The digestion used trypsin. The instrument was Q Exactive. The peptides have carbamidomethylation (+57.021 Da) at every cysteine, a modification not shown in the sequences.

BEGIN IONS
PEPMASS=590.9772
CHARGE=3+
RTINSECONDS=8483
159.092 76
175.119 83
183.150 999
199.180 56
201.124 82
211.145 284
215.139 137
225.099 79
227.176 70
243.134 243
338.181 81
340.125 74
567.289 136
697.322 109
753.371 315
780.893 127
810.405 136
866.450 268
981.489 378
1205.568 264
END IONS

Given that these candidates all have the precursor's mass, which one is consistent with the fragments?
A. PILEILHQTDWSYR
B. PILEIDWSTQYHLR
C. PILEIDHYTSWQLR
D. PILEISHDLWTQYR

Answer: D, PILEISHDLWTQYR. b and y ions matched in the spectrum: 5 for A, 4 for B, 5 for C and 9 for D.

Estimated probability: 0.99
Explained peaks: 183.150 a2, 981.489 y7, 753.371 y5, 211.145 b2, 866.450 y6, 1205.568 y9, 243.134 LE internal, 215.139 LE-CO internal, 567.289 y4, 780.893 y12^2, 175.119 y1, 201.124 IS internal, 338.181 y2, 225.099 SH internal, 159.092 immonium W, 340.125 SHD internal, 227.176 IL internal, 199.180 IL-CO internal